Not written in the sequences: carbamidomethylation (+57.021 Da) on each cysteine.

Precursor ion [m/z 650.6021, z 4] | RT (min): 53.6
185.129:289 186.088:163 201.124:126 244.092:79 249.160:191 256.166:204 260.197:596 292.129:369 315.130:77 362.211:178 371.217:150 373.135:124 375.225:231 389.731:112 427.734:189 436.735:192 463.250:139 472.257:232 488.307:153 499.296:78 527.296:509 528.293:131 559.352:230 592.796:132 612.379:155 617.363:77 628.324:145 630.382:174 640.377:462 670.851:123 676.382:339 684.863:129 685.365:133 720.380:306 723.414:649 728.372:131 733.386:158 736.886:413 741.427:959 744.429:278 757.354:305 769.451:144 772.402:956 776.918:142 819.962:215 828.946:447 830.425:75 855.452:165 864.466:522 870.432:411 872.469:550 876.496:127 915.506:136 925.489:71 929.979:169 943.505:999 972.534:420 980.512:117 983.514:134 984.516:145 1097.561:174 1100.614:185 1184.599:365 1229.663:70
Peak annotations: {"y2 +LK": 260.20, "y3 +D": 375.23, "y4 +L": 488.31, "y5 +A": 559.35, "y6 +A": 630.38, "y7 +N": 744.43, "y9 +VE": 972.53, "y11 +EK": 1229.66, "y13(2+) +NE": 736.89, "y14(2+) +A": 772.40, "y15(2+) +I": 828.95, "y16(2+) +A": 864.47, "y17(2+) +M": 929.98, "y18(2+) +T": 980.51, "b5": 527.30, "b6 +L": 640.38, "b7 +T": 741.43, "b7(2+)": 371.22, "b8 +M": 872.47, "b8(2+)": 436.74, "b9 +A": 943.51, "b9(2+)": 472.26, "y6-H2O": 612.38, "y12-H2O(2+)": 670.85, "y13-NH3(2+)": 728.37, "b7-H2O": 723.41, "b7-H2O(2+)": 362.21, "b8-NH3": 855.45, "b8-H2O(2+)": 427.73, "b9-H2O": 925.49, "b9-H2O(2+)": 463.25, "a5": 499.30, "a9": 915.51, "int(AL)": 185.13, "int(AN)": 186.09, "int(NE)": 244.09, "int(AIA)": 256.17, "int(ANE)": 315.13, "int(NEE)": 373.14}
First choice: ARDALLTMAIANEEKVENAALDLK
Confidence in the match: confident, 99%
Modified residues: none
Chemical formula: C111H191N31O38S
Calculated mass: 2598.3687 Da
Error: +4.1 ppm
Bond coverage: 15 of 23
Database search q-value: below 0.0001
Neutral mass: 2598.379 Da
Order not fixed by the main ion series: A1-L5, N12-E13, E14-K15, V16-E17, L23-K24

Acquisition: The sample was obtained from Burkholderia sp. H5.7(2011). The sample: strain: SRS-46; genome: SAMN08567954; material: cells; treatment: untreated (no uranium); dose: 0 µM uranium; time: 1 day; medium: 4 M medium with 0.04% yeast extract. Enzyme: trypsin. Instrument: Q Exactive.